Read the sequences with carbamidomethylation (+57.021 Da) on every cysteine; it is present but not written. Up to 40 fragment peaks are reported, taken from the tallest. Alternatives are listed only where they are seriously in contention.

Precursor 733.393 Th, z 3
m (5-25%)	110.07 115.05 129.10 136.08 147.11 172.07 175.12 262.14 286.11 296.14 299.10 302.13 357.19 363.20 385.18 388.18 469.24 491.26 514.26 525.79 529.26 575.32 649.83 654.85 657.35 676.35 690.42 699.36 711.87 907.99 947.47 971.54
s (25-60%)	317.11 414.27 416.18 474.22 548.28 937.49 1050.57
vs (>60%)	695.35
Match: GNNVISHAPHTVAVLTLPDDK
Confidence in the match: confident, 99%
Modified residues: none
Elemental formula: C96H156N28O31
Calculated monoisotopic mass: 2197.1491 Da
Observed mass: 2197.157 Da
Peak annotations:
imm H 110.07
y1-H2O 129.10
y1 147.11
b2 172.07
y2 262.14
b3 286.11
a4 357.19
b4 385.18
y4 474.22
b10 2+ 514.26
b13 2+ 649.83
b14 2+ 699.36
y9 971.54

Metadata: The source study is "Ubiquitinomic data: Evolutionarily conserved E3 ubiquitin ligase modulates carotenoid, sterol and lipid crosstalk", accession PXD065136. Sample from Phaffia rhodozyma. Experimental condition: strain: CBS 6938; genotype: wild type; material: cells; time: 12 h culture; extract: K-ε-GG ubiquitin remnant peptide enrichment. Protease for the digest: trypsin. The instrument was Q Exactive HF-X, and the fragmentation method was HCD.